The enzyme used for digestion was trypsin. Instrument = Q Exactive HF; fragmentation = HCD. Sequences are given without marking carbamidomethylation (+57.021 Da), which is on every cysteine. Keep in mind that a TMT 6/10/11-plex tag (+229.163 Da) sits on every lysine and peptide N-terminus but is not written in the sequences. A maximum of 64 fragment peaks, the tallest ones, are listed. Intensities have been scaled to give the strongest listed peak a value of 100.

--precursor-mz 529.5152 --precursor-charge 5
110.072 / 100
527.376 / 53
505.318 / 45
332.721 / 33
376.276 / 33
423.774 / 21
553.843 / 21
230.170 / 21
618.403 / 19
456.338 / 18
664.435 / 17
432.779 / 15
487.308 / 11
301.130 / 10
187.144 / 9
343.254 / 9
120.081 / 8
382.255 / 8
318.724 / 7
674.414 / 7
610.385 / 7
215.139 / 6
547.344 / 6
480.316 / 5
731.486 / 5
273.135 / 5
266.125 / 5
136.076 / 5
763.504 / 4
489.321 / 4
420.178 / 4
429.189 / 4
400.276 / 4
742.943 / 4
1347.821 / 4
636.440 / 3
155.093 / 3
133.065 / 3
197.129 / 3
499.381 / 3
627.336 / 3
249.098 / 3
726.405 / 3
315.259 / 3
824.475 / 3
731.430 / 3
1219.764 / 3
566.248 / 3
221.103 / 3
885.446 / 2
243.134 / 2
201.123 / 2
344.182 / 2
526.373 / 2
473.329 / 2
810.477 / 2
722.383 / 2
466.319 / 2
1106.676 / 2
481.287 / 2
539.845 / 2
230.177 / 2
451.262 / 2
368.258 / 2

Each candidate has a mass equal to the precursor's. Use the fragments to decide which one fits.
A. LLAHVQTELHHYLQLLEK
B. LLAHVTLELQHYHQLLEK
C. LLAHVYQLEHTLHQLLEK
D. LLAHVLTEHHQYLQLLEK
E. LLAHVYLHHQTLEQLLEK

Answer: B
Looking at matched b and y ions, we get 11 for A, 21 for B, 14 for C, 14 for D and 12 for E.

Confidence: 0.99
Marked peaks: 110.072 = Imm-H, 136.076 = Imm-Y, 187.144 = internal TL-CO, 197.129 = internal TL-H2O, 201.123 = internal VT, 215.139 = internal TL, 230.170 = tag ion, 243.134 = internal LE, 266.125 = internal QH, 273.135 = internal HY-CO, 301.130 = internal HY, 315.259 = a1, 332.721 = b4++, 343.254 = b1, 344.182 = internal TLE, 376.276 = y1, 382.255 = b5++, 423.774 = b6-H2O++, 429.189 = internal QHY, 432.779 = b6++, 456.338 = b2, 480.316 = b7-H2O++, 487.308 = y2-H2O, 489.321 = b7++, 499.381 = a3, 505.318 = y2, 527.376 = b3, 553.843 = b8++, 566.248 = internal QHYH, 610.385 = b9++, 618.403 = y3, 636.440 = a4, 664.435 = b4, 674.414 = b10++, 731.486 = y4, 742.943 = b11++, 763.504 = b5, 824.475 = b12++, 1106.676 = b8, 1219.764 = b9, 1347.821 = b10